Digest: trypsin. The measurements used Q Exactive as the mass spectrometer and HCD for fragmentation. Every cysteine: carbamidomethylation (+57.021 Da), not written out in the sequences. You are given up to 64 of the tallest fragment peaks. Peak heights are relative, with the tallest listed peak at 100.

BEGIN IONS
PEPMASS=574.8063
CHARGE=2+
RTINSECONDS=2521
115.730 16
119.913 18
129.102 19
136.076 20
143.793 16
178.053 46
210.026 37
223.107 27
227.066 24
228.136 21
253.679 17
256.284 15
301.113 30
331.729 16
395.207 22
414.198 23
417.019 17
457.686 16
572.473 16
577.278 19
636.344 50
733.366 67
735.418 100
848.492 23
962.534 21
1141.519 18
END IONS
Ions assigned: {"y6": 735.42, "y5": 636.34, "b3": 301.11, "y7": 848.49, "b4": 414.20, "y3": 395.21, "y8": 962.53, "imm. Y": 136.08}
Top candidate: GENIVQLGYR [very high]
Mods: none
Calculated mass: 1147.5986 Da
Precursor error: -0.5 ppm
Intensity explained: 40%
Measured neutral mass: 1147.598 Da
Residues whose order the peaks leave open: G1-E2, Q6-L7, G8-R10